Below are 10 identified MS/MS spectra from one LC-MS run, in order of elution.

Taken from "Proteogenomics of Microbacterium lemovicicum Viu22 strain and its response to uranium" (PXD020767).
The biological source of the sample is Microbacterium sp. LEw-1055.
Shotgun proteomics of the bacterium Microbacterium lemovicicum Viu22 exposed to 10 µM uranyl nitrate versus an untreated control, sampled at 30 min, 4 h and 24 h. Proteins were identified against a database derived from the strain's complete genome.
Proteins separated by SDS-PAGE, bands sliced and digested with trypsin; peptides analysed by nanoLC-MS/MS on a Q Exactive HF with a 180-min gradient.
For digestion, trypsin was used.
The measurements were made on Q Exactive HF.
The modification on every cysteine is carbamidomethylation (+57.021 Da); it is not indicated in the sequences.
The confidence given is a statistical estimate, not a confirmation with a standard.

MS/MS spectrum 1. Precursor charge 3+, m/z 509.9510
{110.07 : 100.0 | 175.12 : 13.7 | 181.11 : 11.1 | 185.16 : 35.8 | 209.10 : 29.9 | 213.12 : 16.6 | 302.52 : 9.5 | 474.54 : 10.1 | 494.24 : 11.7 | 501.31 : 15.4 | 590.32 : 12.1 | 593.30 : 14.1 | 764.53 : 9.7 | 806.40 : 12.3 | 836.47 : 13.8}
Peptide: HADAVVVPTHAAALR
Certainty: 90%
Close rivals: n/a
Stretches of unproven order: H1-A2, D3-V5, P8-H10, A11-L14
Peaks accounted for: 110.07 = imm. H | 175.12 = y1 | 181.11 = a2 | 209.10 = b2 | 494.24 = b5 | 501.31 = y5 | 593.30 = b6 | 836.47 = y8

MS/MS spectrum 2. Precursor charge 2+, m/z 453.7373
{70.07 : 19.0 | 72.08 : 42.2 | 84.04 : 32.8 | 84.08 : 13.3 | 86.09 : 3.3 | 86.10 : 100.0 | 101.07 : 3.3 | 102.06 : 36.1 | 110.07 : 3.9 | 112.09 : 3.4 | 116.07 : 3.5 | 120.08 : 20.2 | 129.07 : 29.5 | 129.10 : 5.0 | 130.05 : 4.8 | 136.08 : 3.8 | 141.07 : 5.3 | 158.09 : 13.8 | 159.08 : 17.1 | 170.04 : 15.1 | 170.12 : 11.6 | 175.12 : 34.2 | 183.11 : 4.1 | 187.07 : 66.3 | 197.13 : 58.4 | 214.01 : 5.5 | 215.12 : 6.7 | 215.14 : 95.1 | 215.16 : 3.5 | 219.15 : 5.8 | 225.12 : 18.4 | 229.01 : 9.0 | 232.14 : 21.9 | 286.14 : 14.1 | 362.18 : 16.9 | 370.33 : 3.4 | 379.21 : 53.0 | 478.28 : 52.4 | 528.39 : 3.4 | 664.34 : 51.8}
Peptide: EIGEVFGR
Certainty: 99%
Close rivals: n/a
Stretches of unproven order: E1-I2, G3-E4
Peaks accounted for: 72.08 = imm. V | 84.04 = imm. E-H2O | 86.10 = imm. L/I | 102.06 = a1 | 112.09 = imm. R-NH3 | 120.08 = imm. F | 158.09 = y1-NH3 | 159.08 = int(GE-CO) | 175.12 = y1 | 187.07 = int(GE) | 215.12 = y2-NH3 | 215.14 = a2 | 225.12 = b2-H2O | 232.14 = y2 | 286.14 = int(GEV) | 362.18 = y3-NH3 | 379.21 = y3 | 478.28 = y4 | 664.34 = y6

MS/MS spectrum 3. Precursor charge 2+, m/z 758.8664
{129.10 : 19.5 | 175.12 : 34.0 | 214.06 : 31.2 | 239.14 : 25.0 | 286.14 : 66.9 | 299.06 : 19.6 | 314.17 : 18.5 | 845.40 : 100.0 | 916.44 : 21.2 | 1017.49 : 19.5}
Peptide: (ac)-TLGDATAPDAAASTGR
Certainty: 90%
Close rivals: n/a
Stretches of unproven order: T1-G3, D4-A5, P8-G15
Peaks accounted for: 175.12 = y1 | 239.14 = b2-H2O | 286.14 = int(LGD) | 314.17 = b3 | 845.40 = y9 | 916.44 = y10 | 1017.49 = y11

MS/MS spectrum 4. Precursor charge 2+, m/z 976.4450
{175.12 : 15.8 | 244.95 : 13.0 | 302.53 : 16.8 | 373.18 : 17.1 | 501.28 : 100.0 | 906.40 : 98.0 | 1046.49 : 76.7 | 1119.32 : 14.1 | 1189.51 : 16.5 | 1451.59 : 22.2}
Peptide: SERPSSFDPADFDAPTGR
Certainty: 90%
Close rivals: n/a
Stretches of unproven order: S1-R3, P4-D8, P9-D11, F12-D13, A14-G17
Peaks accounted for: 175.12 = y1 | 373.18 = b3 | 501.28 = y5 | 906.40 = b8 | 1046.49 = y10 | 1189.51 = b11 | 1451.59 = b13

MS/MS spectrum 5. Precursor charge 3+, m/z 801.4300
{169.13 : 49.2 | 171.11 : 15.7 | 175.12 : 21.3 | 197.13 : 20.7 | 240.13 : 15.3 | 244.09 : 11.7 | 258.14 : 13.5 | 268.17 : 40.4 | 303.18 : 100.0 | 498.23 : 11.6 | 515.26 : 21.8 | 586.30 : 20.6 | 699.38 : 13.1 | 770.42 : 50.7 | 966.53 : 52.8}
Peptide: LGSVAQELLHSSDVPVALAPDGAR
Certainty: 90%
Close rivals: n/a
Stretches of unproven order: L1-G2, V4-V14, P15-V16, P20-D21, G22-A23
Peaks accounted for: 169.13 = int(VP-CO) | 171.11 = b2 | 175.12 = y1 | 197.13 = int(VP) | 240.13 = b3-H2O | 244.09 = int(DGA) | 258.14 = b3 | 268.17 = int(PVA) | 303.18 = y3 | 498.23 = y5-NH3 | 515.26 = y5 | 586.30 = y6 | 699.38 = y7 | 770.42 = y8 | 966.53 = y10

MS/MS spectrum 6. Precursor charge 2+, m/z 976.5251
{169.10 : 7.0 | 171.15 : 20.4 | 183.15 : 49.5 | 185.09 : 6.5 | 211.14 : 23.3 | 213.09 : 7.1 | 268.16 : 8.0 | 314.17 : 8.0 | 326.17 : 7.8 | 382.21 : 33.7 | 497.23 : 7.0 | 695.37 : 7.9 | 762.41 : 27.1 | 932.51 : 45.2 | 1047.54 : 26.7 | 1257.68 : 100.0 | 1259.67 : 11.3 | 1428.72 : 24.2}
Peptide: VVDPLGNPIDGLGTVATTGR
Certainty: 90%
Close rivals: n/a
Stretches of unproven order: V1-D3, P4-N7, P8-I9, G11-L12, G13-R20
Peaks accounted for: 171.15 = a2 | 183.15 = int(PL-CO) | 185.09 = int(DP-CO) | 211.14 = int(PL) | 213.09 = int(DP) | 268.16 = int(PLG) | 314.17 = b3 | 326.17 = int(DPL) | 382.21 = int(PLGN) | 695.37 = b7 | 762.41 = y8 | 932.51 = y10 | 1047.54 = y11 | 1257.68 = y13

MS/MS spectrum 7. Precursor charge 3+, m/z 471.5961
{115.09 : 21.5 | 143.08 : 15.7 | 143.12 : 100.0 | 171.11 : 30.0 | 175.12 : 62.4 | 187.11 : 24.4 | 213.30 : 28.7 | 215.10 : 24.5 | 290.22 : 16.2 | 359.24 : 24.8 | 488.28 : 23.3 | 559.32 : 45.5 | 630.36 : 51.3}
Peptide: AVVDVDALAAEIAR
Certainty: 90%
Close rivals: n/a
Stretches of unproven order: A1-V2, V3-L8, I12-A13
Peaks accounted for: 115.09 = int(AA-CO) | 143.08 = int(AA) | 143.12 = a2 | 171.11 = b2 | 175.12 = y1 | 187.11 = int(VD-CO) | 215.10 = int(VD) | 359.24 = y3 | 488.28 = y4 | 559.32 = y5 | 630.36 = y6

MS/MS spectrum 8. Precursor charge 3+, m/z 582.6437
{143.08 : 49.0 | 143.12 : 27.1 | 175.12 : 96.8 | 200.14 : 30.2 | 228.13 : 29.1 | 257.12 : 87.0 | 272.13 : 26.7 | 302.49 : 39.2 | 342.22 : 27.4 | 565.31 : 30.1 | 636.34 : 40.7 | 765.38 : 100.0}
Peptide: AANIVGDVAAVEAFTAAR
Certainty: 90%
Close rivals: n/a
Stretches of unproven order: I4-V11, F14-A17
Peaks accounted for: 143.08 = b2 | 175.12 = y1 | 200.14 = int(NI-CO) | 228.13 = int(NI) | 257.12 = b3 | 272.13 = int(VGD) | 565.31 = y5 | 636.34 = y6 | 765.38 = y7

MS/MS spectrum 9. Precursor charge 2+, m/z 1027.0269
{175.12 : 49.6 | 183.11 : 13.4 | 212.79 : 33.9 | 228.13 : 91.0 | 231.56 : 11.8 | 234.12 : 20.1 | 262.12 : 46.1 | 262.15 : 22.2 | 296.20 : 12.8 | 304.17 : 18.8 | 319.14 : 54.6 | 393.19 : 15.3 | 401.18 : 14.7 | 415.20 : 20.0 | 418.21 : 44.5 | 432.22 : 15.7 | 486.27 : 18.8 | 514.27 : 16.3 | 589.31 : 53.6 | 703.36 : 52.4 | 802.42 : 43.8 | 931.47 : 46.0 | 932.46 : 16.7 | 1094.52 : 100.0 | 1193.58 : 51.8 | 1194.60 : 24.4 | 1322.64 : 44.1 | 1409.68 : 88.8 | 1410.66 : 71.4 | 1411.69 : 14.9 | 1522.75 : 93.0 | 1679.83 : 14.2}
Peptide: LNFGVLSEVYEVNPVMSR
Certainty: 99%
Close rivals: n/a
Stretches of unproven order: L1-N2, F3-G4, P14-V15
Peaks accounted for: 175.12 = y1 | 228.13 = b2 | 234.12 = int(NF-CO) | 262.12 = int(NF) | 262.15 = y2 | 304.17 = int(FGV) | 319.14 = int(NFG) | 393.19 = y3 | 415.20 = b4-NH3 | 418.21 = int(NFGV) | 432.22 = b4 | 514.27 = b5-NH3 | 589.31 = y5 | 703.36 = y6 | 802.42 = y7 | 931.47 = y8 | 1094.52 = y9 | 1193.58 = y10 | 1322.64 = y11 | 1409.68 = y12 | 1522.75 = y13

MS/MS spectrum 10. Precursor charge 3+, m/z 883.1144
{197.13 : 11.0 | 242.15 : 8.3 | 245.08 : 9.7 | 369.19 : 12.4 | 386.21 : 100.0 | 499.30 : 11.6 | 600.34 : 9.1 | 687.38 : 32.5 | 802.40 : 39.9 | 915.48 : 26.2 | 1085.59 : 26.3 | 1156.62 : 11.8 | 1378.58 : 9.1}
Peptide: VATPVFDGAFEDEIAGLLDSTIPNR
Certainty: 90%
Close rivals: n/a
From protein: DNA-directed RNA polymerase subunit beta (rpoB, A0A147F013)
Stretches of unproven order: V1-I14, G16-L17, P23-R25
Peaks accounted for: 197.13 = int(PV) | 242.15 = int(IAG) | 245.08 = int(ED) | 369.19 = y3-NH3 | 386.21 = y3 | 499.30 = y4 | 600.34 = y5 | 687.38 = y6 | 802.40 = y7 | 915.48 = y8 | 1085.59 = y10 | 1156.62 = y11